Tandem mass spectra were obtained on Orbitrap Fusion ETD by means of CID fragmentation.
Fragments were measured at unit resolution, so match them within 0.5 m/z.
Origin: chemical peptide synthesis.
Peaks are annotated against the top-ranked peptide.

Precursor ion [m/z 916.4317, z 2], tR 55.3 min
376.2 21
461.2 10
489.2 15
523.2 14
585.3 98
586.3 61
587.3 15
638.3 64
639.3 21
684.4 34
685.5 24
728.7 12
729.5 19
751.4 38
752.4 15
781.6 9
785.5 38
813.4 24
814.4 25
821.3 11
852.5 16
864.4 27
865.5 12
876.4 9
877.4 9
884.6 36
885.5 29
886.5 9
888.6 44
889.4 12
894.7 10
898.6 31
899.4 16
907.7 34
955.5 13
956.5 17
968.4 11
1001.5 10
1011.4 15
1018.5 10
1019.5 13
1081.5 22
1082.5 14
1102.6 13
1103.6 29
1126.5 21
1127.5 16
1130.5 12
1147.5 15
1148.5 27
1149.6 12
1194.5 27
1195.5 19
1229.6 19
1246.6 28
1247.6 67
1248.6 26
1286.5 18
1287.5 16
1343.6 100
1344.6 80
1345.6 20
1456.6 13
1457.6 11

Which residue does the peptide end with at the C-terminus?
Lysine, i.e. K.

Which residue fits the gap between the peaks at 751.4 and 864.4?
Gap of 113.0 observed, consistent with residue mass 113.1 for leucine or isoleucine (L/I).

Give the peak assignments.
  523.2 y4
  638.3 y5
  751.4 y6
  864.4 y7
  1011.4 y8
  1126.5 y9
  1286.5 y10
  1343.6 y11
  1456.6 y12
  785.5 y13²⁺
  376.2 b3
  489.2 b4
  821.3 b7
  968.4 b8
  1081.5 b9
  1194.5 b10
  461.2 a4
  907.7 p-H2O²⁺
  639.3 y5+i
  752.4 y6+i
  865.5 y7+i
  1082.5 b9+i
  1127.5 y9+i
  1195.5 b10+i
  1287.5 y10+i
  1344.6 y11+i
  1457.6 y12+i

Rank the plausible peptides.
FDLIGC(cam)DFLIDDNFK, probability 99%

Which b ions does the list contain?
b3, b4, b7, b8, b9 and b10.